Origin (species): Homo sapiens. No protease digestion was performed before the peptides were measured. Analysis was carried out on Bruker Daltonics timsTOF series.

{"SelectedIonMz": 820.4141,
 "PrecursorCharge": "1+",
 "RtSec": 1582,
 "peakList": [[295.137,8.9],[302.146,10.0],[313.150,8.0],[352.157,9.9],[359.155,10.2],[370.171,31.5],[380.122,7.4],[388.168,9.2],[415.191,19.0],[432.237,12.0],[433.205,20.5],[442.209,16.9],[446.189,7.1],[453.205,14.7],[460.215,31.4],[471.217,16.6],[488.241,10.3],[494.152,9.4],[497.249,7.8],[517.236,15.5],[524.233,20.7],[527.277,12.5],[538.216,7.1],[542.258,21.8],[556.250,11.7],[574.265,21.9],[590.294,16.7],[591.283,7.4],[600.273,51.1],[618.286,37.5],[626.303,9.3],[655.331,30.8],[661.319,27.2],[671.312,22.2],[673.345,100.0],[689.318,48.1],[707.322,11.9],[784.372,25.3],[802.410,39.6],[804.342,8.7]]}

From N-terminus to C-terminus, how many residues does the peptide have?
The peptide has 9 residues.

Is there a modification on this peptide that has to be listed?
No, none.

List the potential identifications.
- FPGSAGTAL, 0.99

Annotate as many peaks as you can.
673.345 -> y8; 600.273 -> b7-H2O; 689.318 -> b8; 618.286 -> b7; 370.171 -> PGSAG internal; 460.215 -> b5; 655.331 -> y8-H2O; 661.319 -> a8; 671.312 -> b8-H2O; 442.209 -> b5-H2O; 590.294 -> a7; 471.217 -> PGSAGT internal; 517.236 -> b6; 432.237 -> y5; 302.146 -> b3; 313.150 -> PGSA internal

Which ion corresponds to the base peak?
m/z 673.345 is identified as y8, representing the last 8 residues (PGSAGTAL), charge 1+.

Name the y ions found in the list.
y5 and y8.